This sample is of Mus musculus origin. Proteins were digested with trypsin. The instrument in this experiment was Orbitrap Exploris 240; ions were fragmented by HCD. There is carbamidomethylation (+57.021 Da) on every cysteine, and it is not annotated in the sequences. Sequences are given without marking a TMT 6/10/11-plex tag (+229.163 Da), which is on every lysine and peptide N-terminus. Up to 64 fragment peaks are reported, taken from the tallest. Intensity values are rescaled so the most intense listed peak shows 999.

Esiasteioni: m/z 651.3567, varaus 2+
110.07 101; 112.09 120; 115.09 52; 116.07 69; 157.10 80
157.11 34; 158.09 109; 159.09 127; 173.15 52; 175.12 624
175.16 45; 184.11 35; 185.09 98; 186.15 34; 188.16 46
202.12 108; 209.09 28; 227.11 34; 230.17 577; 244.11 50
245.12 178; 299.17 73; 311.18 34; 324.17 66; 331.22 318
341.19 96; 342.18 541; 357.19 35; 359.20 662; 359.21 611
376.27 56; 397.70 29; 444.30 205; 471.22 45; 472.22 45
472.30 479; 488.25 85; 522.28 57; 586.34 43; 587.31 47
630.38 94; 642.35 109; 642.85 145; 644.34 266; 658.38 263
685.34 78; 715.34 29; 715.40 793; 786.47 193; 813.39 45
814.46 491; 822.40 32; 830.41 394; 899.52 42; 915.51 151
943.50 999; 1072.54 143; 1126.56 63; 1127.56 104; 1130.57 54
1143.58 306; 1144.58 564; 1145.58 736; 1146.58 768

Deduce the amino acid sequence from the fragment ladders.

The precursor is at m/z 651.3567, its charge is 2+, and its neutral mass is 1300.699 Da.

The y series goes from the C-terminus, and its starting value is water plus a proton (19.018):
y1 175.12: +156.10 = R
y3 359.20: +184.08 = a gap consistent with P + S
y4 488.25: +129.05 = E
y5 587.31: +99.06 = V
y6 644.34: +57.03 = G
y7 830.41: +186.07 = W
Interval from the last y ion to the full peptide (MH+): 471.30 = a gap consistent with E + L/I, after taking off the terminal +229.16

For the b series, read from the N-terminus and start from a proton (1.007):
b1 359.21: +358.20 = E with the terminal +229.16
b2 472.30: +113.09 = L/I
b3 658.38: +186.08 = W
b4 715.40: +57.02 = G
b5 814.46: +99.06 = V
b6 943.50: +129.04 = E
Remainder from the last b ion to MH+ minus water: 340.20 = an unread stretch

Sequence with mass gaps: ELWGVE[184.08]R. L stands for leucine or isoleucine, which have the same mass.

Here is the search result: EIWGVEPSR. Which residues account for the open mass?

The gap of 184.08 is PS, calculated 184.085.
The whole peptide comes to 1300.698 Da, against 1300.699 measured.

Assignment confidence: 0.99
Fragment matches:
b6 943.50
b4 715.40
y3 359.20
y1 175.12
b1 359.21
intact tag 230.17
y3-NH3 342.18
b5 814.46
b2 472.30
y7 830.41
a1 331.22
y6 644.34
b3 658.38
a2 444.30
a5 786.47
y2-NH3 245.12
a6 915.51
precursor-H2O++ M+1 642.85
Imm-W 159.09
Imm-R-NH3 112.09
precursor-H2O++ 642.35
y1-NH3 158.09
internal-PS 185.09
y3-H2O 341.19
a3 630.38
y4 488.25
internal-GV 157.10
internal-WG 244.11
y5 587.31
internal-WGVE 472.22
y7-NH3 813.39
y4-NH3 471.22
internal-IWG 357.19
y1-H2O 157.11